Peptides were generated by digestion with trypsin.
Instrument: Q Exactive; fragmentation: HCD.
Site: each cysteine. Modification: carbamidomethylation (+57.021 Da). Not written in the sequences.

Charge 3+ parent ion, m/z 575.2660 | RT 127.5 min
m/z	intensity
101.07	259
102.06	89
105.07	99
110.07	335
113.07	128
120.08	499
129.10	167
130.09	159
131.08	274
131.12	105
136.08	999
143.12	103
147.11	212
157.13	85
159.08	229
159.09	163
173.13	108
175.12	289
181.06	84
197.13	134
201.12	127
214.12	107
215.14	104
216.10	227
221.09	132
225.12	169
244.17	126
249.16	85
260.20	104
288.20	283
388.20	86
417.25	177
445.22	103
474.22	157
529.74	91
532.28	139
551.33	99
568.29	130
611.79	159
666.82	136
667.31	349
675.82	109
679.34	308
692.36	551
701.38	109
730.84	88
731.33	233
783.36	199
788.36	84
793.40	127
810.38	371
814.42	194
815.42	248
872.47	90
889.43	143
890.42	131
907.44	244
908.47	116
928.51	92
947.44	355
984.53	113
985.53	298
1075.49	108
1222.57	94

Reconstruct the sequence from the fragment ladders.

In neutral form, the 3+ precursor at m/z 575.2660 has a mass of 1722.776 Da.

y ladder, starting at 19.018 for water plus a proton, read from the C-terminus:
y1 175.12: +156.10 = R
y2 288.20: +113.08 = L/I
y3 417.25: +129.05 = E
y4 532.28: +115.03 = D
y5 679.34: +147.06 = F
y6 810.38: +131.04 = M
y7 947.44: +137.06 = H
y8 1075.49: +128.05 = Q
y9 1222.57: +147.08 = F
From the last y ion up to MH+: 501.21 = a gap, left open

That gives <gap 501.21>FQHMFDELR; these steps do not settle the rest. L = Leu or Ile.

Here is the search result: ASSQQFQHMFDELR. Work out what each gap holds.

501.21: ASSQQ, 501.218 by calculation
The peptide's calculated mass is 1722.778 Da.

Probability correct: 0.99
Peak assignments:
175.12: y1
288.20: y2
417.25: y3
532.28: y4
679.34: y5
810.38: y6
947.44: y7
474.22: y7(2+)
1075.49: y8
1222.57: y9
611.79: y9(2+)
675.82: y10(2+)
783.36: y12(2+)
159.08: b2
529.74: y8-NH3(2+)
666.82: y10-H2O(2+)
667.31: y10-NH3(2+)
730.84: y11-H2O(2+)
731.33: y11-NH3(2+)
131.08: a2
216.10: int SQ
101.07: imm Q
102.06: imm E
110.07: imm H
120.08: imm F